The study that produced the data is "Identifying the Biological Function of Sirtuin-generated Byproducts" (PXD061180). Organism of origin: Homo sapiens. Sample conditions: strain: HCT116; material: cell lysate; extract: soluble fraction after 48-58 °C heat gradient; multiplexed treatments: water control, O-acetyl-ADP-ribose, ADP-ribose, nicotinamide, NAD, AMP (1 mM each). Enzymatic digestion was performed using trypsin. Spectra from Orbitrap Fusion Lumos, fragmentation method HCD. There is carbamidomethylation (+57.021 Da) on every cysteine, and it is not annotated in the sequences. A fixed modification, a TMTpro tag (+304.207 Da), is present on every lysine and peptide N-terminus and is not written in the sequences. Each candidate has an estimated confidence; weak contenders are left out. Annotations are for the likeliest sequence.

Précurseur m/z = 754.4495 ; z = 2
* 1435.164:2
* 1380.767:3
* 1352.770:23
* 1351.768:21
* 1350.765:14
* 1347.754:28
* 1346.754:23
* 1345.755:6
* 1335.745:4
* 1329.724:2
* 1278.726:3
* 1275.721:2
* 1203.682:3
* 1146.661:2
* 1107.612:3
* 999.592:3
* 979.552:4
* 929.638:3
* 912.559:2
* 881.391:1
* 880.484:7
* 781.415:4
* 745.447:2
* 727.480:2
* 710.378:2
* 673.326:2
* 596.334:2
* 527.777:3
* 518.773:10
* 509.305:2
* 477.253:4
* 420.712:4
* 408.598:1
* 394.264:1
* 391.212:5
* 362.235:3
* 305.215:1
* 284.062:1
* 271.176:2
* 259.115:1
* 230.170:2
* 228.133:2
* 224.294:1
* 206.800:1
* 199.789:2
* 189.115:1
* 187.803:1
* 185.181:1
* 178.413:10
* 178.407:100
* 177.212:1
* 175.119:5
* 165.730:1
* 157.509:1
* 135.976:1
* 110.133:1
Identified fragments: {"175.119": "y1 +R", "727.480": "y6", "912.559": "y8 +NA", "999.592": "y9 +S", "1146.661": "y10 +F", "362.235": "b1 +G", "509.305": "b2 +F", "596.334": "b3 +S", "710.378": "b4 +N", "781.415": "b5 +A", "880.484": "b6 +V", "979.552": "b7 +V", "1107.612": "b8 +Q", "271.176": "y2-NH3", "745.447": "p-H2O^2+", "305.215": "intact tag"}
Matches: {"GFSNAVVQILR": "fairly high, 90%"}
Modified residues: only the fixed ones | Molecular formula: C62[13C]7H115N17[15N]2O18 | Precursor mass error: +0.1 ppm | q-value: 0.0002 | Neutral mass: 1506.884 Da | Cleavage: one end was not made by the enzyme | Order not fixed by the main ion series: none